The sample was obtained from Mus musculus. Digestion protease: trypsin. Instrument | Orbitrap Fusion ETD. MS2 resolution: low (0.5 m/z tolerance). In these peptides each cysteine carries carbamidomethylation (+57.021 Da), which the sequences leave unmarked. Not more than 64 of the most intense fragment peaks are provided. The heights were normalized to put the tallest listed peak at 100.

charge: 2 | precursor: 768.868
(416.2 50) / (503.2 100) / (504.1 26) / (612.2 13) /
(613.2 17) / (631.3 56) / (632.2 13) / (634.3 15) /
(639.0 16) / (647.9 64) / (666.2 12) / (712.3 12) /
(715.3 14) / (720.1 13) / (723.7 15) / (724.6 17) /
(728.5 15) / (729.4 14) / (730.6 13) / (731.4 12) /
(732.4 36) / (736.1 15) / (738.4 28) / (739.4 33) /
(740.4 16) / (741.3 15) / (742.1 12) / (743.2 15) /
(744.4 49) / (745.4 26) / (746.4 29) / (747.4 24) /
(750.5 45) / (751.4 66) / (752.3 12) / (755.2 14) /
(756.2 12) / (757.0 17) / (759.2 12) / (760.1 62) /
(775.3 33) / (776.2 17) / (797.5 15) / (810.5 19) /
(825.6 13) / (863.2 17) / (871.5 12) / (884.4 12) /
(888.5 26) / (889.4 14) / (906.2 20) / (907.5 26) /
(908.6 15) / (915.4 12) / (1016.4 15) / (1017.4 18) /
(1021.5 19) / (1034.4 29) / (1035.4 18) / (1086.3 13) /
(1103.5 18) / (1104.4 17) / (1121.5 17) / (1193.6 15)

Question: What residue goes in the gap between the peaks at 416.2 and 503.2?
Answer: The two peaks differ by 87.0; this matches serine (S), residue mass 87.0.

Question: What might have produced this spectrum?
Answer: ELTGDNYLQSPSGR - 0.99

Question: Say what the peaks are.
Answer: 416.2 y4 | 503.2 y5 | 504.1 y5 iso1 | 612.2 b6-18 | 613.2 b6-17 | 631.3 y6 | 632.2 y6 iso1 | 647.9 y12^2 | 744.4 y7 | 745.4 y7 iso1 | 760.1 prec-18^2 | 775.3 b7-18 | 907.5 y8 | 908.6 y8 iso1 | 1016.4 b9-18 | 1017.4 b9-17 | 1021.5 y9 | 1034.4 b9 | 1035.4 b9 iso1 | 1103.5 b10-18 | 1121.5 b10 | 1193.6 y11

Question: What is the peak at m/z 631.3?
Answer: At m/z 631.3 the ion is y6, which denotes the last 6 residues (QSPSGR), charge 1+.

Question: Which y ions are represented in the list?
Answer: y4, y5, y6, y7, y8, y9, y11 and y12.